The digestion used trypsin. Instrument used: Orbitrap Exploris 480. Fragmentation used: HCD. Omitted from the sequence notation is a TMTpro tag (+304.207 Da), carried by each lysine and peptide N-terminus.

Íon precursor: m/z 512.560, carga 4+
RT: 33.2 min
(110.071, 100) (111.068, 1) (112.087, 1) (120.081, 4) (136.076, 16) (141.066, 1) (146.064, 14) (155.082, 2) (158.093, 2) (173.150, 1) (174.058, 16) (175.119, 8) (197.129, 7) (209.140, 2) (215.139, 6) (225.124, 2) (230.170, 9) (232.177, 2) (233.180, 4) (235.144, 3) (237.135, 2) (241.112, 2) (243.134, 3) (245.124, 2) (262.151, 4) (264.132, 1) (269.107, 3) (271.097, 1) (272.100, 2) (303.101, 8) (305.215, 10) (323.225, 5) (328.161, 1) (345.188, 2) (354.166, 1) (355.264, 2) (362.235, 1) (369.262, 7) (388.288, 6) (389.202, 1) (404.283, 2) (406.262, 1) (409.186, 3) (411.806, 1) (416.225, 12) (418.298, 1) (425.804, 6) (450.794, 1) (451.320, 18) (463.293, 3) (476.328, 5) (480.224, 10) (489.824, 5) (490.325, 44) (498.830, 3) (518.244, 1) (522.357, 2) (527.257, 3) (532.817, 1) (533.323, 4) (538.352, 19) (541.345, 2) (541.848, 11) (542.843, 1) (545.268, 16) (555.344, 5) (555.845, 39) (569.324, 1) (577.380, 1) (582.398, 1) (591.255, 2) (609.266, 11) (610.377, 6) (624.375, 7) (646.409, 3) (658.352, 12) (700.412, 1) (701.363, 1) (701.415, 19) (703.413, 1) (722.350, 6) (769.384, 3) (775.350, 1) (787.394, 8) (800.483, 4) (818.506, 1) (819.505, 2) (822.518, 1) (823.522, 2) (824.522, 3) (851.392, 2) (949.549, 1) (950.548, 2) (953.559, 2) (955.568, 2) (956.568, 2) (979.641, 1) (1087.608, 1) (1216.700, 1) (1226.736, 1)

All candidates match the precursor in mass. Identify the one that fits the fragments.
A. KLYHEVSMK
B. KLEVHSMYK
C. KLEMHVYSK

Candidate C: KLEMHVYSK.

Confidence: very strong
Fragment matches: {"imm H": 110.07, "imm Y": 136.08, "int HV-CO": 209.14, "int LE-CO": 215.14, "int LE-H2O": 225.12, "int HV": 237.14, "int MH-CO": 241.11, "int LE": 243.13, "int MH": 269.11, "cleaved tag": 305.22, "b1++": 369.26, "b2++": 425.80, "y1": 451.32, "b3++": 490.33, "y2": 538.35, "b4++": 555.85, "b5++": 624.38, "y3": 701.42, "y4": 800.48, "b3": 979.64}